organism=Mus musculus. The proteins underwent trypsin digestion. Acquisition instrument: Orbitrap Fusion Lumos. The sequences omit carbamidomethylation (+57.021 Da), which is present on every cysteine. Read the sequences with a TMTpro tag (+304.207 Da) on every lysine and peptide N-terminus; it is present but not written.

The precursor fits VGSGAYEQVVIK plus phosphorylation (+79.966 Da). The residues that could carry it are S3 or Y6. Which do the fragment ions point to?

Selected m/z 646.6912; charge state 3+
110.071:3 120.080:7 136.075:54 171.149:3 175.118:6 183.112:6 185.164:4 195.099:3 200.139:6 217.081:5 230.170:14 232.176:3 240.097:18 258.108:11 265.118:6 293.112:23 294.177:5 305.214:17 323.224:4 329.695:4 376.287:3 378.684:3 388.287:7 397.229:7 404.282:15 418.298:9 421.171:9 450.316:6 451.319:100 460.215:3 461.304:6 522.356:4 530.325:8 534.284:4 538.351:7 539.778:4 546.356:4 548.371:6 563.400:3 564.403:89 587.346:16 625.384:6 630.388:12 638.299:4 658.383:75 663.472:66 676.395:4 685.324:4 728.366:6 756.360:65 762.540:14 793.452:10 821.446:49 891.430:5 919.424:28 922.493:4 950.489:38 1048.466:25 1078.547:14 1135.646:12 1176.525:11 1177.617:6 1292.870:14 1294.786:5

The modification resides on S3; written in full, VGS(ph)GAYEQVVIK. S3 fits b4 at 685.324 and b5 at 756.360; the alternative, Y6, fails to.

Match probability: 0.99
Annotation: 136.075 -> imm Y; 240.097 -> int(EQ-18); 258.108 -> int(EQ); 265.118 -> int(YE-28); 293.112 -> int(YE); 305.214 -> cleaved tag; 376.287 -> a1; 404.282 -> b1; 421.171 -> int(YEQ); 451.319 -> y1; 461.304 -> b2; 530.325 -> b3-98; 564.403 -> y2; 587.346 -> b4-98; 658.383 -> b5-98; 663.472 -> y3; 685.324 -> b4; 728.366 -> a5; 756.360 -> b5; 762.540 -> y4; 821.446 -> b6-98; 891.430 -> a6; 919.424 -> b6; 950.489 -> b7-98; 1048.466 -> b7; 1078.547 -> b8-98; 1176.525 -> b8; 1177.617 -> b9-98